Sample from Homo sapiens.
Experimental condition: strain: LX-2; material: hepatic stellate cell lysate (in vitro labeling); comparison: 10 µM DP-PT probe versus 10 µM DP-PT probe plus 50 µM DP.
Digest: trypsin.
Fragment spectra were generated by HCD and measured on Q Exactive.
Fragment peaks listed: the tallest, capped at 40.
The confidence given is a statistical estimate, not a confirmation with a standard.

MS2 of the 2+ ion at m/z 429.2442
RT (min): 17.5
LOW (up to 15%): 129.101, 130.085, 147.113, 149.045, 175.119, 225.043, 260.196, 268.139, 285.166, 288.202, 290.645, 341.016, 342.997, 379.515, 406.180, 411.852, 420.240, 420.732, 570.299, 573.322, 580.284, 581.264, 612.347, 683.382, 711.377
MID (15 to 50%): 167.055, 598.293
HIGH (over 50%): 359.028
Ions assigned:
147.113: y1 +K
260.196: y2 +I
573.322: y5 +PSE
285.166: b2 +QR
598.293: b5 +PSE
711.377: b6 +I
129.101: y1-H2O
130.085: y1-NH3
268.139: b2-NH3
580.284: b5-H2O
581.264: b5-NH3
290.645: b5-H2O 2+
570.299: a5
683.382: a6
420.240: precursor-H2O 2+
420.732: precursor-NH3 2+
Possible sequences:
1) QRPSEIK (prob. 0.95)
Modifications: none; Chemical formula: C36H64N12O12; Matched intensity: 34%; Protein: Keratin, type I cytoskeletal 16 (KRT16, P08779); Residues: 156-162; Organism: Homo sapiens; Observed mass: 856.474 Da